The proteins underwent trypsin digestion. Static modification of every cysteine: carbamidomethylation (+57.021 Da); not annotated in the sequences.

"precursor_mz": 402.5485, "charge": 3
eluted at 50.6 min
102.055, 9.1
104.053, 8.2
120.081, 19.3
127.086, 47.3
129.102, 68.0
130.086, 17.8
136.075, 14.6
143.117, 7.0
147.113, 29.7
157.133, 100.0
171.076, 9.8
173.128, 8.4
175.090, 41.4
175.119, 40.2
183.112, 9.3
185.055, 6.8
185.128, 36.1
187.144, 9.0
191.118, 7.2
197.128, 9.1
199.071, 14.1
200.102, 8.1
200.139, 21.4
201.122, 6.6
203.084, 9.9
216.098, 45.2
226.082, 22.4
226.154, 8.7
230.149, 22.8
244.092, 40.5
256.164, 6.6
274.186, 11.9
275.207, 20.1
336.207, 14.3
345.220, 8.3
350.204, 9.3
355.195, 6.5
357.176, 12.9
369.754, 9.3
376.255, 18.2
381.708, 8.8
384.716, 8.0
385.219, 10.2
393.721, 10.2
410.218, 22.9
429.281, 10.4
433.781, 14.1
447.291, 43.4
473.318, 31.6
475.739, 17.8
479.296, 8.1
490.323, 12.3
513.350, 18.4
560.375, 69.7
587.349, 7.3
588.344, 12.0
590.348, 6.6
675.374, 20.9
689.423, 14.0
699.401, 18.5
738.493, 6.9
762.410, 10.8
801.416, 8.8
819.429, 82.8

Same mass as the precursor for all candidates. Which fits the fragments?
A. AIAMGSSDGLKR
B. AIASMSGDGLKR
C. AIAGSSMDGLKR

Answer: A

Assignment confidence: 99%
Identified fragments: 175.119 [y1]; 473.318 [y4]; 588.344 [y5]; 675.374 [y6]; 762.410 [y7]; 381.708 [y7++]; 819.429 [y8]; 410.218 [y8++]; 475.739 [y9++]; 185.128 [b2]; 256.164 [b3]; 200.139 [y3-NH3++]; 801.416 [y8-H2O]; 157.133 [a2]; 104.053 [imm(M)]